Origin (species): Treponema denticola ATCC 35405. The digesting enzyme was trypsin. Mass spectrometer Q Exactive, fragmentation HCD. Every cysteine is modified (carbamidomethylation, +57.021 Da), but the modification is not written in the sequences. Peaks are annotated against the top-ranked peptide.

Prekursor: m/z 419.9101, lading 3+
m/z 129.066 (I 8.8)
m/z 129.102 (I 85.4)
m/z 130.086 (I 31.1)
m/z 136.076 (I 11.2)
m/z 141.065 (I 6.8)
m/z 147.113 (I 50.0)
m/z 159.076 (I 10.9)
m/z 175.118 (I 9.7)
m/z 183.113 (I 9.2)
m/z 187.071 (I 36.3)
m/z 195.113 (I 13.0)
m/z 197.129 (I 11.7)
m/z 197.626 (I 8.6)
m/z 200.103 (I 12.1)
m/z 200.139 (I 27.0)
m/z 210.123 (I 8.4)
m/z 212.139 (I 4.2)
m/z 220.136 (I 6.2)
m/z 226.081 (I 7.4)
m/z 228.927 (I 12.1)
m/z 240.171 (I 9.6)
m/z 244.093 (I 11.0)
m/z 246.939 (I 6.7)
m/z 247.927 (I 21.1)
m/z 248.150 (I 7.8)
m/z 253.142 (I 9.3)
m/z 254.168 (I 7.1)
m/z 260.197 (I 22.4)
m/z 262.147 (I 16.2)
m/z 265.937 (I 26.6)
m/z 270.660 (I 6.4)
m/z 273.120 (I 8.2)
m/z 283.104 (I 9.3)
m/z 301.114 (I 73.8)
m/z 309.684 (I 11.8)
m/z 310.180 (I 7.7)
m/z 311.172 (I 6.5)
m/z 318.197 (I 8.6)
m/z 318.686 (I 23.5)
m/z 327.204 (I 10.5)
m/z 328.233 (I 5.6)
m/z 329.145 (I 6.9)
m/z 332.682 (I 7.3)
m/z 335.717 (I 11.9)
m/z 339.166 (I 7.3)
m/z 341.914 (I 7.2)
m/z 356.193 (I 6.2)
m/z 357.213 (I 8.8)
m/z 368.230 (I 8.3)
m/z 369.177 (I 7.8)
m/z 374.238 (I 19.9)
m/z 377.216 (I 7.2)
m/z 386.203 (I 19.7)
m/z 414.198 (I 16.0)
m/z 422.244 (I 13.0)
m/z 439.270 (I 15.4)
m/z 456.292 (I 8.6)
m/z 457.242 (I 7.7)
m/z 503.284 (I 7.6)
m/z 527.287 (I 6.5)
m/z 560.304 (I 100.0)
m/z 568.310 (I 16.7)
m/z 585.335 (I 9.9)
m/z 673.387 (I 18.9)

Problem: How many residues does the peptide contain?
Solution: Residue count: 11.

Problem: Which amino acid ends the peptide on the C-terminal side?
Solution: K, that is, lysine.

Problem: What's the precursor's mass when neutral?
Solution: 1256.708 Da, obtained as 3 × (m/z − 1.00728).

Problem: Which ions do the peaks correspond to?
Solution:
147.113  y1 +K
260.197  y2 +I
374.238  y3 +N
503.284  y4 +E
560.304  y5 +G
673.387  y6 +L
129.102  b2(2+) +KK
328.233  b3 +A
456.292  b4 +Q
585.335  b5 +E
130.086  y1-17
357.213  y3-17
240.171  b2-17
439.270  b4-17
220.136  b4-17(2+)
568.310  b5-17
159.076  internal GE-28
187.071  internal GE
200.103  internal AQ
200.139  internal KA
226.081  internal EN-18
244.093  internal EN
283.104  internal GEN-18
301.114  internal GEN
329.145  internal AQE
414.198  internal LGEN
457.242  internal KAQE

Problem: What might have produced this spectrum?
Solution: KKAQELGENIK (confidence 0.99)